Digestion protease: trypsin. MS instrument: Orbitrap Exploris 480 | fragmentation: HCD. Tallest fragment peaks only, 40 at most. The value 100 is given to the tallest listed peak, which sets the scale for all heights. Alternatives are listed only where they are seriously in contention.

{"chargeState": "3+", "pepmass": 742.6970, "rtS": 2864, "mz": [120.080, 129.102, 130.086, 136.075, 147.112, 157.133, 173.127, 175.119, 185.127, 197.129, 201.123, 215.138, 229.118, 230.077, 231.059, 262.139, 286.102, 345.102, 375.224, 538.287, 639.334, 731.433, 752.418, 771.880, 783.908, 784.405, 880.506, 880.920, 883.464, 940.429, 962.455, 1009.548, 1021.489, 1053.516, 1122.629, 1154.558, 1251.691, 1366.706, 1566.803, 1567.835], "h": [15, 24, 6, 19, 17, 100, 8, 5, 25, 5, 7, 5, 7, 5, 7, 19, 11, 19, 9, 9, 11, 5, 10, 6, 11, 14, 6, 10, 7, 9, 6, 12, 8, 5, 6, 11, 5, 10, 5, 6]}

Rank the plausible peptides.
{"AIDDNMSLDEIEKLTYIDK": "very strong, 99%"}

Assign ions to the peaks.
129.102 = y1-H2O, 130.086 = y1-NH3, 136.075 = imm(Y), 147.112 = y1, 157.133 = a2, 173.127 = int(SL-CO), 185.127 = b2, 197.129 = int(LT-H2O), 201.123 = int(SL), 215.138 = int(LT), 229.118 = int(ID), 230.077 = int(DN), 231.059 = int(DD), 262.139 = y2, 345.102 = int(DDN), 375.224 = y3, 538.287 = y4, 639.334 = y5, 752.418 = y6, 783.908 = y13²⁺, 784.405 = y13²⁺ M+1, 880.506 = y7, 1009.548 = y8, 1021.489 = y17²⁺, 1122.629 = y9, 1251.691 = y10, 1366.706 = y11, 1566.803 = y13

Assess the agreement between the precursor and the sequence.
The m/z calculates to 742.6997, so the error is -3.7 ppm.